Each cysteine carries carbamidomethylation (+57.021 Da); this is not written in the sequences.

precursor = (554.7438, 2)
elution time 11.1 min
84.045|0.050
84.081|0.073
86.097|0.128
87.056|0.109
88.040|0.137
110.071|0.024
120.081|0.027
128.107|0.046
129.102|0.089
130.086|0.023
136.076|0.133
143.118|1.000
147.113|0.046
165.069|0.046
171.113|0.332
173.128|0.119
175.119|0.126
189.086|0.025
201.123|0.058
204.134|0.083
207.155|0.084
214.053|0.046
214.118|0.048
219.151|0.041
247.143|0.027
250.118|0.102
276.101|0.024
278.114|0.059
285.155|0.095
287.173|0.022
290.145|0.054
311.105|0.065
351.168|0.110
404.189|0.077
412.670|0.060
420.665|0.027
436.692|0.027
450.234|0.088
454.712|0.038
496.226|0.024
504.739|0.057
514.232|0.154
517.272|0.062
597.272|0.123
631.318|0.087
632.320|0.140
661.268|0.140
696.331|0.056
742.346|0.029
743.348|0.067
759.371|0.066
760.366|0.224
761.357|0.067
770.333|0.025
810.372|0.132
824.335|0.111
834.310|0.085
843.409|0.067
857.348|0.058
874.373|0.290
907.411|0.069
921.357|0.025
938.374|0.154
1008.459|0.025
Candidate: AVNYM(ox)YM(ox)GK (0.99)
Mods: oxidation on M5 and oxidation on M7
Molecular formula: C48H73N11O15S2
Monoisotopic mass: 1107.4729 Da
Mass error: +0.1 ppm
Matched intensity: 57%
Bond coverage: 7 of 8
Protein match: Prostaglandin reductase 3 (PTGR3, Q8N4Q0)
Residues: 352-360
Protein's organism: Homo sapiens
Peak assignments:
m/z 84.081: Imm-K-NH3
m/z 87.056: Imm-N
m/z 129.102: y1-H2O+
m/z 130.086: y1-NH3+
m/z 136.076: Imm-Y
m/z 143.118: a2+
m/z 147.113: y1+
m/z 171.113: b2+
m/z 204.134: y2+
m/z 214.118: internal VN
m/z 250.118: internal NY-CO
m/z 278.114: internal NY
m/z 285.155: b3+
m/z 287.173: y3-CH4SO+
m/z 311.105: internal YM(ox)
m/z 351.168: y3+
m/z 412.670: y6++
m/z 450.234: y4-CH4SO+
m/z 514.232: y4+
m/z 597.272: y5-CH4SO+
m/z 661.268: y5+
m/z 824.335: y6+
m/z 874.373: y7-CH4SO+
m/z 938.374: y7+
Apparently also in the isolation window: VTM(ox)QNLNDR (2+), giving y1+ 175.119, b2+ 201.123, y2+ 290.145, y3+ 404.189, y4+ 517.272, y5+ 631.318, y6+ 759.371

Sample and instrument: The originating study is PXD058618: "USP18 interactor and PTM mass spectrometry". The sample under study is from Homo sapiens. Experimental condition: strain: HEK293T; material: cells (immunoprecipitate gel band); extract: anti-FLAG immunoprecipitation. The proteins underwent trypsin digestion. Spectra were acquired by HCD fragmentation; the instrument was Q Exactive HF.